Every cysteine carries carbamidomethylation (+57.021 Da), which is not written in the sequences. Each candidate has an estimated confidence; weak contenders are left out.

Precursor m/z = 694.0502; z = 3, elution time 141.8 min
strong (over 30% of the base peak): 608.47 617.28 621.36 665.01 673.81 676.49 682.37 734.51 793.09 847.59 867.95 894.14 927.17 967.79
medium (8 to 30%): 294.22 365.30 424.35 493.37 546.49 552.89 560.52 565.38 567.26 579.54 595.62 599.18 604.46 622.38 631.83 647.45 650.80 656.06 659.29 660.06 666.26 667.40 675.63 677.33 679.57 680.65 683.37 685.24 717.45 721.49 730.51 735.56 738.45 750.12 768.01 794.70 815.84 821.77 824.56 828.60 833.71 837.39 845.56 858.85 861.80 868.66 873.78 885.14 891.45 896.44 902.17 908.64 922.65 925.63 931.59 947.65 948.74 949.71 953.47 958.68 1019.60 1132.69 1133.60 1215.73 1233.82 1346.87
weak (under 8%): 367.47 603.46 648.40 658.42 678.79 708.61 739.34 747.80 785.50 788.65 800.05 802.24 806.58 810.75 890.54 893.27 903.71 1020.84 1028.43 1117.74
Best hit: AFDVLTKDELTILQQAFK [almost certain]
Mods: none; Molecular formula: C96H154N22O29; Calculated mass: 2079.1252 Da; Matched intensity: 43%; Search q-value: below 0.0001; Protein match: MarR family regulatory protein (NWMN_2418, A0A0H3KAK7); Position in protein: 118-135; Taxon: Staphylococcus aureus; Precursor neutral mass: 2079.129 Da
Peak labels: 294.22 [y2] | 365.30 [y3] | 493.37 [y4] | 546.49 [b5] | 567.26 [b10^2+] | 603.46 [y5-H2O] | 608.47 [b11-H2O^2+] | 617.28 [b11^2+] | 621.36 [y5] | 622.38 [y5 M+1] | 647.45 [b6] | 673.81 [b12^2+] | 708.61 [y12-H2O^2+] | 717.45 [y12^2+ or y6-NH3] | 730.51 [b13^2+] | 734.51 [y6] | 735.56 [y6 M+1] | 768.01 [y13^2+] | 785.50 [b14-H2O^2+] | 794.70 [b14^2+] | 824.56 [y14^2+] | 847.59 [y7] | 858.85 [b15^2+] | 890.54 [b8] | 894.14 [b16^2+] | 931.59 [y16^2+ or y8-NH3] | 948.74 [y8] | 949.71 [y8 M+1] | 967.79 [b17^2+] | 1019.60 [b9] | 1132.69 [b10] | 1133.60 [b10 M+1] | 1233.82 [b11] | 1346.87 [b12]

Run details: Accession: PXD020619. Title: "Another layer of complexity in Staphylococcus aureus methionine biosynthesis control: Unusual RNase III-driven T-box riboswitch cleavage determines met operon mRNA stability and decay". Biological source: Staphylococcus aureus subsp. aureus str. Newman. The sample: strain: Newman; material: cells; medium: chemically defined medium without methionine; treatment: methionine addition after methionine deprivation; dose: 10 mM methionine; time: 240 min after methionine addition; method: Orbitrap Elite, label-free. Protein cleavage by trypsin. Ion dissociation was performed by CID. Expect fragment mass errors of up to 0.5 m/z.